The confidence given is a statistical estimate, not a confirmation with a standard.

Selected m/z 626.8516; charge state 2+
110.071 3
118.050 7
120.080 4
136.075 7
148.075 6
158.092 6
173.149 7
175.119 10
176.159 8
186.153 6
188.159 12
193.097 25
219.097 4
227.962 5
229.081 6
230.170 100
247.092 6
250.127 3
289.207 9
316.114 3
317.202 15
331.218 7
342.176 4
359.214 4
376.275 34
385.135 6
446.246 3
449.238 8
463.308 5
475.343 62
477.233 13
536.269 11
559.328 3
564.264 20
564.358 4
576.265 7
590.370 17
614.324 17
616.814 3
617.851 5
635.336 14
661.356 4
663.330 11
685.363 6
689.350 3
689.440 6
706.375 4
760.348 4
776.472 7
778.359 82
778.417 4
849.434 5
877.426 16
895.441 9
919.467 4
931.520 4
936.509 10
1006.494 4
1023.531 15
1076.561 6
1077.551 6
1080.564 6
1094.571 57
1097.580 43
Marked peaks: [(230.170, "tag ion"), (289.207, "a1"), (317.202, "b1"), (376.275, "y1"), (449.238, "a2"), (475.343, "y2"), (477.233, "b2"), (536.269, "a3"), (564.264, "b3"), (590.370, "y3"), (617.851, "prec-H2O++"), (635.336, "a4"), (663.330, "b4"), (689.440, "y4"), (760.348, "b5-H2O"), (776.472, "y5"), (778.359, "b5"), (849.434, "a6"), (877.426, "b6"), (919.467, "y6-NH3"), (936.509, "y6")]
Ranking: {"[TMT6plex]-SC[Carbamidomethyl]SVDVK[TMT6plex]": "firm"}
Theoretical neutral mass: 1251.6899 Da
Mass error: -1.0 ppm
Explained intensity: 56%
Backbone bonds with an ion: 6 of 6
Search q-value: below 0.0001
Protein match: GH22837p (neo, Q9VAG2)
Protein positions: 409-415
Taxon: Drosophila melanogaster
Order not fixed by the main ion series: none

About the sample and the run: The sample material stems from Drosophila melanogaster. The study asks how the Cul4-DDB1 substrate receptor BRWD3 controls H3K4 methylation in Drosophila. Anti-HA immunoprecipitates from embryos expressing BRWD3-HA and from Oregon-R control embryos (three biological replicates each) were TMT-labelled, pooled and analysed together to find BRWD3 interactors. Recorded for this sample: material: embryos; time: 18-24 h after egg laying; extract: anti-HA immunoprecipitation; mixed conditions: BRWD3-HA IP and Oregon-R control IP, 3 replicates each. Proteolytic enzyme: trypsin. Peptides were fragmented with HCD and the spectra were recorded on Orbitrap Fusion.